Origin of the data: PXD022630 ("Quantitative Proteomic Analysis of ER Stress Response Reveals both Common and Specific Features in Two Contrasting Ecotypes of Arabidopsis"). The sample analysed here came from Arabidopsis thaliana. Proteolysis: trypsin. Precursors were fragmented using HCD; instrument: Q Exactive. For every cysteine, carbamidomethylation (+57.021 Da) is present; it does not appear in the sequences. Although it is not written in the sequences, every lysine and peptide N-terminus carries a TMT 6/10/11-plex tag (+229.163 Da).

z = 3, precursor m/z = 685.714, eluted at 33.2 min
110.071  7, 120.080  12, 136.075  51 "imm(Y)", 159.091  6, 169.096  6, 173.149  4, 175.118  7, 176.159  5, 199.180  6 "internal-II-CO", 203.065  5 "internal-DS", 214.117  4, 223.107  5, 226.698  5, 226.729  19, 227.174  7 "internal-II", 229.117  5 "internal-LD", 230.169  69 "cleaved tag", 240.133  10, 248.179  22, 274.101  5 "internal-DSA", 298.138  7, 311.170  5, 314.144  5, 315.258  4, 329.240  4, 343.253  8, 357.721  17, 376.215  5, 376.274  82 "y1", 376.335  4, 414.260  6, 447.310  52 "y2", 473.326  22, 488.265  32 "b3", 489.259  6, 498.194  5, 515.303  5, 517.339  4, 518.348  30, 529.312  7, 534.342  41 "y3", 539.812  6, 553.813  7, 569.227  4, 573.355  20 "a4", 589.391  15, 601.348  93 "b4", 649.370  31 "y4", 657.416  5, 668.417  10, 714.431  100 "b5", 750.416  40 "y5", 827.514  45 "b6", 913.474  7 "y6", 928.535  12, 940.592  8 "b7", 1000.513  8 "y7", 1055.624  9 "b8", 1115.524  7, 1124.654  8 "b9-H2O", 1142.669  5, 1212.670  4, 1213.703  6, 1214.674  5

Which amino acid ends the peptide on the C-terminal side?
Lysine, symbol K.

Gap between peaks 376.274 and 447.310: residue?
Measured gap 71.036 versus residue mass 71.037: a match to alanine (A).

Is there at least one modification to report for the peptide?
The answer is no.

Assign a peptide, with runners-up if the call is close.
GSNIIILDSYTDSAK 0.99

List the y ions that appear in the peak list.
y1, y2, y3, y4, y5, y6 and y7.